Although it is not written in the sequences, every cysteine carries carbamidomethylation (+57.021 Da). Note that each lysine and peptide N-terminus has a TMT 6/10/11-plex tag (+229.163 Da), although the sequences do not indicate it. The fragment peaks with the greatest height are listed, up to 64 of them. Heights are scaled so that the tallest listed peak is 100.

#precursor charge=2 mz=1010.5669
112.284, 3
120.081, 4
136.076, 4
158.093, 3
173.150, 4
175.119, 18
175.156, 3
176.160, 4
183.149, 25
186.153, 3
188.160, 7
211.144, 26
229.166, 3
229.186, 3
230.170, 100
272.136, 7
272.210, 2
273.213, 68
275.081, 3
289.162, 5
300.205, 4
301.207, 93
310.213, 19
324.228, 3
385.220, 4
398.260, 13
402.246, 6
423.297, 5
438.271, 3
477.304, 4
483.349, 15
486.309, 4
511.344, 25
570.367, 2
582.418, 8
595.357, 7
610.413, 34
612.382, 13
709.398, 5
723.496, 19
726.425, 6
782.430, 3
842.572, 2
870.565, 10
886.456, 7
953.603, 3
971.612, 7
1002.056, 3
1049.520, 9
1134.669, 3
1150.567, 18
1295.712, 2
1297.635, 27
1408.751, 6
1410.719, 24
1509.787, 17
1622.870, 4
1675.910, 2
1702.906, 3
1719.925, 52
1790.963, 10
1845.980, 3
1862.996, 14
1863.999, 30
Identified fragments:
| m/z | ion |
|---|---|
| 175.119 | y1 |
| 289.162 | y2 |
| 402.246 | y3 |
| 612.382 | y5 |
| 726.425 | y6 |
| 886.456 | y7 |
| 1049.520 | y8 |
| 1150.567 | y9 |
| 1297.635 | y10 |
| 1410.719 | y11 |
| 1509.787 | y12 |
| 1622.870 | y13 |
| 1719.925 | y14 |
| 301.207 | b1 |
| 398.260 | b2 |
| 511.344 | b3 |
| 610.413 | b4 |
| 723.496 | b5 |
| 870.565 | b6 |
| 971.612 | b7 |
| 1134.669 | b8 |
| 1408.751 | b10 |
| 158.093 | y1-NH3 |
| 272.136 | y2-NH3 |
| 385.220 | y3-NH3 |
| 595.357 | y5-NH3 |
| 709.398 | y6-NH3 |
| 1702.906 | y14-NH3 |
| 953.603 | b7-H2O |
| 273.213 | a1 |
| 483.349 | a3 |
| 582.418 | a4 |
| 842.572 | a6 |
| 1002.056 | precursor-NH3 2+ |
| 183.149 | int PI-CO |
| 211.144 | int PI |
| 275.081 | int CN |
| 310.213 | int PIV |
| 324.228 | int PIL |
| 423.297 | int PIVL |
| 438.271 | int NPIL |
| 570.367 | int PIVLF |
| 120.081 | F immonium |
| 136.076 | Y immonium |
| 230.170 | whole tag |
Ranked matches: {"APIVLFTYCNPILNR": "secure"}
PTMs: only the fixed ones
Formula: C91[13C]4H151N22[15N]O23S
Calculated mass: 2019.1178 Da
Precursor mass error: +0.7 ppm
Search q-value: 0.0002
Protein: Tryptophan synthase alpha chain (trpA, Q31R76)
Protein positions: 94-108
Organism: Synechococcus elongatus
Observed mass: 2019.119 Da

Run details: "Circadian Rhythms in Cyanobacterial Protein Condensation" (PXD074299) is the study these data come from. The sample was sourced from Synechococcus elongatus PCC 7942 = FACHB-805. Experimental condition: strain: PCC 7942; time: dusk; extract: insoluble pellet fraction. The proteins had been digested by trypsin. How were the spectra acquired? On Orbitrap Fusion Lumos, using HCD.